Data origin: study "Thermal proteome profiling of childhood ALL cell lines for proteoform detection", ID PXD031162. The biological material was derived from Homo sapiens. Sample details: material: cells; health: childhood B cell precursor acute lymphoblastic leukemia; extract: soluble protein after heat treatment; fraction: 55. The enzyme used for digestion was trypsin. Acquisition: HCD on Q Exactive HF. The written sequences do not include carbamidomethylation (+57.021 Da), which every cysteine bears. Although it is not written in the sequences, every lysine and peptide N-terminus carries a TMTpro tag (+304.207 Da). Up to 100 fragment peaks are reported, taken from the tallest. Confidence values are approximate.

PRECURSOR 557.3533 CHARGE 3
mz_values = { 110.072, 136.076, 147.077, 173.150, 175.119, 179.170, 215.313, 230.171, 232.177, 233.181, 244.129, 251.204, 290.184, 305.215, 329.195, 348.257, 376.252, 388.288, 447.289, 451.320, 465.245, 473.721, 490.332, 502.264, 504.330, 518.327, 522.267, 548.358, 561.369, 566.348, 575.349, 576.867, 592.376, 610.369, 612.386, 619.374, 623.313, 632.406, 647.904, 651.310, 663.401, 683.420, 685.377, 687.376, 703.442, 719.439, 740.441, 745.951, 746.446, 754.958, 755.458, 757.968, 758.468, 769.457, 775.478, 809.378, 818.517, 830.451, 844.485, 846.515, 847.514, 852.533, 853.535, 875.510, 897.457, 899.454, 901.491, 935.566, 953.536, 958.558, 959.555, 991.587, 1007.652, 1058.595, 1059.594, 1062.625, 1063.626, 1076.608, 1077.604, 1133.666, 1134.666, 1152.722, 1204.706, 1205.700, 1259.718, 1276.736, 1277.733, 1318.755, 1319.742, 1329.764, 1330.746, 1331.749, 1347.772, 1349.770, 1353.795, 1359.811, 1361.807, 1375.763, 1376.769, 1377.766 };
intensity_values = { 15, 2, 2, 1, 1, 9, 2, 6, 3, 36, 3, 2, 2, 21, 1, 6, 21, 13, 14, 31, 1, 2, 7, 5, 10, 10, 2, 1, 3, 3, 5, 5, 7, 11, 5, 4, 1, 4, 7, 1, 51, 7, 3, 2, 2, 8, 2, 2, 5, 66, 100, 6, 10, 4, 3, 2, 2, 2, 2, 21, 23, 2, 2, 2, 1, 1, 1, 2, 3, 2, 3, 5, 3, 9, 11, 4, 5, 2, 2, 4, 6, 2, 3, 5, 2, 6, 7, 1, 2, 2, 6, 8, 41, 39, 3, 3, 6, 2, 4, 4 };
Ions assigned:
305.215: whole tag
348.257: a1
376.252: b1
447.289: b2
451.320: y1
490.332: a3
504.330: b5^2+
518.327: b3
548.358: y4^2+
561.369: internal AGK
566.348: y2
575.349: b4
576.867: y5^2+
610.369: b7^2+
612.386: y6^2+
632.406: internal AAGK
647.904: y7^2+
663.401: y3
1007.652: b5
1152.722: y5
Peptide: AAAGKPDK
Match confidence: high
Competing matches: -
Modified residues: only the fixed ones
Elemental formula: C56[13C]21H131N13[15N]6O20
Theoretical neutral mass: 1669.0344 Da
Mass error: +2.2 ppm
Explained intensity: 27%
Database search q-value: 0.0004
Protein's organism: Homo sapiens
Residues the ladder does not order: none